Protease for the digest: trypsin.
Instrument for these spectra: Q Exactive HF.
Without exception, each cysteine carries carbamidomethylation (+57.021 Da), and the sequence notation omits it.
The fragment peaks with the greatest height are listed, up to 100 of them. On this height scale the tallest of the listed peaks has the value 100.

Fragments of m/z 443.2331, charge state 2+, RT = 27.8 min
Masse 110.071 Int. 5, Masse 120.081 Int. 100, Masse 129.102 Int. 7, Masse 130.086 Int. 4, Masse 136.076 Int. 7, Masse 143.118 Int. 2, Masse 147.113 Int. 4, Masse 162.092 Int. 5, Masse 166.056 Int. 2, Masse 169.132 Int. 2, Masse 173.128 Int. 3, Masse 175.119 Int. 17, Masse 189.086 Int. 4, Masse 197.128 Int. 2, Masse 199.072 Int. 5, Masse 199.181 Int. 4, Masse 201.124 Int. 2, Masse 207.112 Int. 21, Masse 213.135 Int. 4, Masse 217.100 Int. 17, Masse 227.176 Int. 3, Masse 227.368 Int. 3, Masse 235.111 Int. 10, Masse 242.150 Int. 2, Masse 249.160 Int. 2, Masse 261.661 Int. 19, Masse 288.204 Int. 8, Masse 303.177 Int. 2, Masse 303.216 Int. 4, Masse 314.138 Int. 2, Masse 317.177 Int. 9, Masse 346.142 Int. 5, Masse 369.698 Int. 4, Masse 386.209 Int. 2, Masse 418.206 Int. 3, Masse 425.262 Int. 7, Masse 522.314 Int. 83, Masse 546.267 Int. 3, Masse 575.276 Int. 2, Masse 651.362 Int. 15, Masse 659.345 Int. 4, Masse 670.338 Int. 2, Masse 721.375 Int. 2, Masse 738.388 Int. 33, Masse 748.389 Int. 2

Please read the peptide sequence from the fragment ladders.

With m/z 443.2331 and charge 2+, the precursor has a neutral mass of 884.452 Da.

y ladder (C-terminus first), start = water + proton (19.018):
y1 175.119: +156.101 = R
y2 288.204: +113.085 = L/I
y3 425.262: +137.058 = H
y4 522.314: +97.052 = P
y5 651.362: +129.048 = E
y6 738.388: +87.026 = S
Delta mass, final y ion to intact peptide (MH+): 147.07 = F

FSEPHLR is the matched peptide, and its calculated mass is 884.450 Da. Telling L from I takes more than these masses.

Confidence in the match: confident
Ion assignments: [(175.119, "y1 +R"), (288.204, "y2 +L"), (425.262, "y3 +H"), (522.314, "y4 +P"), (261.661, "y4^2+"), (651.362, "y5 +E"), (738.388, "y6 +S"), (369.698, "y6^2+"), (235.111, "b2 +FS"), (317.177, "y5-H2O^2+"), (217.100, "b2-H2O"), (346.142, "b3-H2O"), (207.112, "a2"), (110.071, "imm H"), (120.081, "imm F")]